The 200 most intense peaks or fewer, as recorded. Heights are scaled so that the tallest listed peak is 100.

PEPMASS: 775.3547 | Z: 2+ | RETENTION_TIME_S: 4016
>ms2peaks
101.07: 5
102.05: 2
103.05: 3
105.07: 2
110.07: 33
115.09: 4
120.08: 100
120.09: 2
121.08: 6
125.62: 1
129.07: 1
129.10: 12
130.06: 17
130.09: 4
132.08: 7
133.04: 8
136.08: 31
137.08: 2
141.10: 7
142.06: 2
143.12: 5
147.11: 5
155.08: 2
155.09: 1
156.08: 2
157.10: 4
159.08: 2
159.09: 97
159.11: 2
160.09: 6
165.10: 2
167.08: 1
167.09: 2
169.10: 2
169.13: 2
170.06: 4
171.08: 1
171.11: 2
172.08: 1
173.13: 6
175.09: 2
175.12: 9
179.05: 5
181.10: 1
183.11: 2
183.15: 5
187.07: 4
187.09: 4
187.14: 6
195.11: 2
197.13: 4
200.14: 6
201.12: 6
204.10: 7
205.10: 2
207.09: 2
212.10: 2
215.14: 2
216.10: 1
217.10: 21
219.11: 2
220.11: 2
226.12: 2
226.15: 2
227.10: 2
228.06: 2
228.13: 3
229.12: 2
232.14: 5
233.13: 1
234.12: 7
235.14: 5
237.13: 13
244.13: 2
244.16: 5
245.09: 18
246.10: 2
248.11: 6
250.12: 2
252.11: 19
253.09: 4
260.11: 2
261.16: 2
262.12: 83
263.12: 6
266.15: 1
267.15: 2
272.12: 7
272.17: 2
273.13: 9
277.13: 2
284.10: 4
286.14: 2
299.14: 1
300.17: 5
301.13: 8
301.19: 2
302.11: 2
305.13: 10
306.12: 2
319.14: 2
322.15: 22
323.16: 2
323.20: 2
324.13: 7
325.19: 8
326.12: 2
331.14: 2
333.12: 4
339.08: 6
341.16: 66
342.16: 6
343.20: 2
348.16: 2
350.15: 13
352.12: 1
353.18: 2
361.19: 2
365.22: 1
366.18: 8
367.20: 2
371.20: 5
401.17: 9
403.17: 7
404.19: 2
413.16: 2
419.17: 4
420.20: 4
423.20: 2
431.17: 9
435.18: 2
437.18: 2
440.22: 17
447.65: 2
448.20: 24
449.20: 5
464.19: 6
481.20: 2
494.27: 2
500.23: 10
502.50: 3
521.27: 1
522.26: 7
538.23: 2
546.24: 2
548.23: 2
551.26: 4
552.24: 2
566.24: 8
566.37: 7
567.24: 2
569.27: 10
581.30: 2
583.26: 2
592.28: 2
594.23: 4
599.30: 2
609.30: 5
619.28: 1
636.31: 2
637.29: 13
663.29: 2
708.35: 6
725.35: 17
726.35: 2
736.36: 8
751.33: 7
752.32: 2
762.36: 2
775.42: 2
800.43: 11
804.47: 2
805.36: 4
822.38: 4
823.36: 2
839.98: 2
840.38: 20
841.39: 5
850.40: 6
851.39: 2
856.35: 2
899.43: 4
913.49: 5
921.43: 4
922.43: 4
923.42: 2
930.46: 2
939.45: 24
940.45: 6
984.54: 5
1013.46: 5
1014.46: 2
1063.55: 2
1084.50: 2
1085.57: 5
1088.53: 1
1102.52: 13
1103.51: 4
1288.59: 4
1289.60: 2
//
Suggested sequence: FNWYVDGVEVHNA
Estimated confidence: firm
Elemental formula: C72H96N18O21 | Calculated mass: 1548.6997 Da | Precursor error: -3.2 ppm | Bond coverage: 9 of 12 | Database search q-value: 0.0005 | Peptide ends: one end was not made by the enzyme | Residues whose order the peaks leave open: F1-N2, G7-V8, N12-A13
Matched peaks: 102.05 (imm. E) | 110.07 (imm. H) | 120.08 (imm. F) | 121.08 (imm. F iso1) | 129.10 (internal GV-CO) | 136.08 (imm. Y) | 137.08 (imm. Y iso1) | 157.10 (internal GV) | 159.09 (imm. W) | 160.09 (imm. W iso1) | 187.07 (y2-NH3) | 201.12 (internal VE-CO) | 204.10 (y2) | 229.12 (internal VE) | 234.12 (a2) | 237.13 (internal VH) | 245.09 (b2-NH3) | 246.10 (b2-NH3 iso1) | 252.11 (internal HN) | 262.12 (b2) | 263.12 (b2 iso1) | 272.12 (internal VDG) | 273.13 (internal NW-CO) | 286.14 (internal GVE) | 301.13 (internal NW) | 322.15 (internal WY-CO) | 323.16 (internal WY-CO iso1) | 324.13 (y3-NH3) | 341.16 (y3) | 342.16 (y3 iso1) | 348.16 (internal EVH-H2O) | 350.15 (internal WY) | 366.18 (internal EVH) | 401.17 (internal DGVE) | 420.20 (a3) | 423.20 (y4-NH3) | 431.17 (b3-NH3) | 440.22 (y4) | 448.20 (b3) | 449.20 (b3 iso1) | 464.19 (internal NWY) | 551.26 (y5-H2O) | 552.24 (y5-NH3) | 569.27 (y5) | 594.23 (b4-NH3) | 725.35 (y7) | 726.35 (y7 iso1) | 822.38 (y8-H2O) | 823.36 (y8-NH3) | 840.38 (y8) | 841.39 (y8 iso1) | 921.43 (y9-H2O) | 922.43 (y9-NH3) | 939.45 (y9) | 940.45 (y9 iso1) | 1084.50 (y10-H2O) | 1102.52 (y10) | 1103.51 (y10 iso1) | 1288.59 (y11) | 1289.60 (y11 iso1)

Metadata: Organisms in this study: Mycobacterium tuberculosis and Homo sapiens. Sample details: extract: FASP tryptic digest. The peptides come from proteins digested with trypsin. Instrument: Q Exactive (fragmentation by HCD).